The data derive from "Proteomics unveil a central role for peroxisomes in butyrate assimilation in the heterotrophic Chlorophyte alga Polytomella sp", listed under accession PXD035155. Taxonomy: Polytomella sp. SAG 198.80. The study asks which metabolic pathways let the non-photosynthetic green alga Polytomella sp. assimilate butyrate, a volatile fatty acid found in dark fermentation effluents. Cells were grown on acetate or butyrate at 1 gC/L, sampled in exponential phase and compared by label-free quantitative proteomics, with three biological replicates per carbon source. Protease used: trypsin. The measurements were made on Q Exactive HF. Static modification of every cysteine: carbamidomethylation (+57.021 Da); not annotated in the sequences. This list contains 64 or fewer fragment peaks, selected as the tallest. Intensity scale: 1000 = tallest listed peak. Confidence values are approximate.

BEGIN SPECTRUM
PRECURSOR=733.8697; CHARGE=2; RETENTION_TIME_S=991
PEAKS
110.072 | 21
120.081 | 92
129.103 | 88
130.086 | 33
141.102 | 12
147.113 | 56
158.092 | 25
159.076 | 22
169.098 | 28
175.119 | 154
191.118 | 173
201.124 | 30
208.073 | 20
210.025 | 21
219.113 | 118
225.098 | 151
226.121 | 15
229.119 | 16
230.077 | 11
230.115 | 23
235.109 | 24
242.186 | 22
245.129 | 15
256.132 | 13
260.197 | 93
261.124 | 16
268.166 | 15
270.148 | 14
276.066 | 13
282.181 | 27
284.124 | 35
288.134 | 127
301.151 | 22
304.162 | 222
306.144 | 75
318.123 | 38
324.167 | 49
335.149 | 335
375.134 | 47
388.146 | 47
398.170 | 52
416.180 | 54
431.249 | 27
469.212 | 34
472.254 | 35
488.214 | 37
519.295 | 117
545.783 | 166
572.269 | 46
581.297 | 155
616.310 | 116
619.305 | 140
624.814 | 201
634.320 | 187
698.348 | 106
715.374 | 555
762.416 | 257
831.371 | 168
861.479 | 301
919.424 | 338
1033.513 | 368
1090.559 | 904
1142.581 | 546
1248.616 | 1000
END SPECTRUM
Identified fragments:
120.081,imm F
129.103,y1-H2O
130.086,y1-NH3
147.113,y1
159.076,SA internal
191.118,a2
219.113,b2
230.077,GGD internal
235.109,FS internal
242.186,y2-H2O
260.197,y2
276.066,DC internal
288.134,b3-H2O
306.144,b3
375.134,DCV internal
431.249,y7^2+
488.214,DCVL internal
519.295,y4
545.783,y10^2+
581.297,y11^2+
616.310,y5-H2O
624.814,y12^2+
634.320,y5
698.348,y13^2+
762.416,y6
861.479,y7
1090.559,y10
1248.616,y12
Rank 1: AFSAGGDVKDCVLK
Probability: 99%
Modified residues: only the fixed ones
Elemental formula: C63H103N17O21S
Precursor error: +0.9 ppm
Cleavages seen: 10 of 13
Source protein: 3-hydroxyisobutyryl-CoA hydrolase (PPAR00522_LOCUS14719, A0A7S0YNW8)
Neutral mass: 1465.725 Da
Order taken from the database: G5-D7, C11-V12